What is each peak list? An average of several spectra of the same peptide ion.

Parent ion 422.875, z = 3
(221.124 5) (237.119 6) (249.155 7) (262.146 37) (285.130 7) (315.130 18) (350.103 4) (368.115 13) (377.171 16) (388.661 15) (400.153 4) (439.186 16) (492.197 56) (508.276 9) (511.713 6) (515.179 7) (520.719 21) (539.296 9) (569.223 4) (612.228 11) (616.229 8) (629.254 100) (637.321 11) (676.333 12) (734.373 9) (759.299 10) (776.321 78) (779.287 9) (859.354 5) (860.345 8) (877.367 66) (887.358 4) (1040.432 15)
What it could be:
1. IIYTFHDDSR, probability 0.99
PTMs: none
Elemental formula: C57H83N15O18
Bond coverage: 7 of 9
Order not fixed by the main ion series: S9-R10
Peak annotations:
262.15	y2
377.17	y3
492.20	y4
629.25	y5
315.13	y5++
776.32	y6
388.66	y6++
877.37	y7
439.19	y7++
1040.43	y8
520.72	y8++
612.23	y5-NH3
759.30	y6-NH3
859.35	y7-H2O
860.35	y7-NH3
511.71	y8-H2O++
285.13	FH internal
368.12	HDD internal
400.15	FHD internal
515.18	FHDD internal

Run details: The sample derives from Zea mays. Fragmented using CID.